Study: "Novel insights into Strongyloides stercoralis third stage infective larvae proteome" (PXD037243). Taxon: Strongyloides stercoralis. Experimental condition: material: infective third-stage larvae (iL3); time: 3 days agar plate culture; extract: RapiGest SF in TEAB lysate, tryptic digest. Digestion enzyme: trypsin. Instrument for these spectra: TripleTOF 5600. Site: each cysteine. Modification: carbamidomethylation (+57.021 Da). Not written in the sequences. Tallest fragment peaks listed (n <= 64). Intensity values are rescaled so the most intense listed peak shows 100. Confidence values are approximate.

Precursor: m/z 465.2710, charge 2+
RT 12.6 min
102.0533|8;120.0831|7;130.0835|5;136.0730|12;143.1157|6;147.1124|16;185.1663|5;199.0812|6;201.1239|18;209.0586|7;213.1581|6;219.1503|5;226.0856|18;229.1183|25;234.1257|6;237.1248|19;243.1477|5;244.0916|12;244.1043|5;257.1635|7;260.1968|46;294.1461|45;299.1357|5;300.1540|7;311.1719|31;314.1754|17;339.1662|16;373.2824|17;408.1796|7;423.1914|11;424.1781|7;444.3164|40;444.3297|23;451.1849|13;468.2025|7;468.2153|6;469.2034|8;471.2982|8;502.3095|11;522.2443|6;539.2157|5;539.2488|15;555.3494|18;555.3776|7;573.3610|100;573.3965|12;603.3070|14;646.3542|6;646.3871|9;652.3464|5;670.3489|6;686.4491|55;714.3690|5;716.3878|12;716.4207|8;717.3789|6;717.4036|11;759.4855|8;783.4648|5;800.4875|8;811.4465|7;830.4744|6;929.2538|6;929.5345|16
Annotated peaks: 147.1124 = y1 +K, 260.1968 = y2 +L, 373.2824 = y3 +I, 444.3164 = y4 +A, 573.3610 = y5 +E, 686.4491 = y6 +I, 800.4875 = y7 +N, 244.0916 = b2 +EN, 670.3489 = b6, 555.3494 = y5-H2O, 783.4648 = y7-NH3, 226.0856 = b2-H2O, 339.1662 = b3-H2O, 468.2025 = b4-H2O, 539.2488 = b5-H2O, 102.0533 = a1, 929.5345 = p
Candidate: ENIEAILK
Confidence in the match: 99%
Elemental formula: C41H72N10O14
Precursor mass error: +4.8 ppm
Bonds covered: 7 of 7
Observed mass: 928.527 Da
Order not fixed by the main ion series: none